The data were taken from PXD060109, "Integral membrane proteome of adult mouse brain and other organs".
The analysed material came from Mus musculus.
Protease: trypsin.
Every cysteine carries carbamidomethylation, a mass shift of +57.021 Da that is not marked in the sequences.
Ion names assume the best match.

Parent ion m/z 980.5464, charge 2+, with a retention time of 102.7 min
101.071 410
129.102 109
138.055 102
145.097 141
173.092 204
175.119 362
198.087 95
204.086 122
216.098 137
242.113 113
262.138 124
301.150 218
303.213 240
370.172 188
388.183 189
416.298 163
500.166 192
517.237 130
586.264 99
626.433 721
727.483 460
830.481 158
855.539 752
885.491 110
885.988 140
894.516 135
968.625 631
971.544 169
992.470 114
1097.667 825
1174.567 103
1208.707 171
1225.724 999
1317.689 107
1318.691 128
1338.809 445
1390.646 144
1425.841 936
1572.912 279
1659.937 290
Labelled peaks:
1225.724  y10
1425.841  y12
1097.667  y9
855.539  y7
626.433  y5
968.625  y8
727.483  y6
1338.809  y11
101.071  Imm-Q
175.119  y1
1659.937  y14
1572.912  y13
303.213  y2
301.150  b3
173.092  b2
388.183  b4
370.172  b4-18
1208.707  y10-17
971.544  p-18^2
416.298  y3
830.481  y14^2
145.097  a2
885.988  y15-17^2
216.098  int QS
517.237  b5-18
992.470  b9
885.491  y15-18^2
198.087  int QS-18
Matches:
1) TAQSFSLQEIQTPIIKR - 0.99
Modified residues: none
Monoisotopic mass: 1959.0789 Da
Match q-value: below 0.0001
Order not fixed by the main ion series: T1-A2, P13-I14